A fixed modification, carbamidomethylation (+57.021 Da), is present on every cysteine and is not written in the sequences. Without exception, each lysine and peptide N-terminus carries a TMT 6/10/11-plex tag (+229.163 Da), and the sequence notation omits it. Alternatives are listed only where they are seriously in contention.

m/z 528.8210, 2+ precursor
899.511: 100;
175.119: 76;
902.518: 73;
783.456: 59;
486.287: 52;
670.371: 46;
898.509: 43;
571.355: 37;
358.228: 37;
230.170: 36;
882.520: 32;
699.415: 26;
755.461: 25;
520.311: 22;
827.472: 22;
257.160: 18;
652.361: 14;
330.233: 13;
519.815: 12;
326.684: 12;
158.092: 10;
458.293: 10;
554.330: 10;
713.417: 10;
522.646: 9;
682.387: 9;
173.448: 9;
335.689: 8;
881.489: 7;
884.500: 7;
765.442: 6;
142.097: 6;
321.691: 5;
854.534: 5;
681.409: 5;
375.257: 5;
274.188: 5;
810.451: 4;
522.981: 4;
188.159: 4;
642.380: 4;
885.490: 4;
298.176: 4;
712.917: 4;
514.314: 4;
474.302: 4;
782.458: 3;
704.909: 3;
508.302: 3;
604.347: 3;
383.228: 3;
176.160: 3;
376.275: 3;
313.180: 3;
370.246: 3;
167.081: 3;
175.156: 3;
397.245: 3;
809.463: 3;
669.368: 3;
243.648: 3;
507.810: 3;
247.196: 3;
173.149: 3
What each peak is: 175.12 -> y1 +R, 274.19 -> y2 +V, 474.30 -> y4 +SI, 571.36 -> y5 +P, 699.42 -> y6 +Q, 358.23 -> b1 +Q, 486.29 -> b2 +Q, 670.37 -> b4 +PS, 783.46 -> b5 +I, 882.52 -> b6 +V, 158.09 -> y1-NH3, 257.16 -> y2-NH3, 370.25 -> y3-NH3, 554.33 -> y5-NH3, 681.41 -> y6-H2O, 682.39 -> y6-NH3, 652.36 -> b4-H2O, 765.44 -> b5-H2O, 330.23 -> a1, 458.29 -> a2, 642.38 -> a4, 755.46 -> a5, 854.53 -> a6, 519.82 -> parent-H2O(2+), 520.31 -> parent-NH3(2+), 298.18 -> int(PSI), 397.25 -> int(PSIV), 230.17 -> tag ion
Match: QQPSIVR, probability 99%
PTMs: only the fixed ones
Theoretical neutral mass: 1055.6290 Da
Share of listed intensity explained: 60%
Order not shown by the fragments: none

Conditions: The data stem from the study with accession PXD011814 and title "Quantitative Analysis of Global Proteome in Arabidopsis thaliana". Derived from Arabidopsis thaliana. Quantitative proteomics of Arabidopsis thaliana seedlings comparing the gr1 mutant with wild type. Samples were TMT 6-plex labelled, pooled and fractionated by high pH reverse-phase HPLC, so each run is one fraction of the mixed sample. Protein cleavage by trypsin. Precursors were fragmented using HCD; instrument: Q Exactive.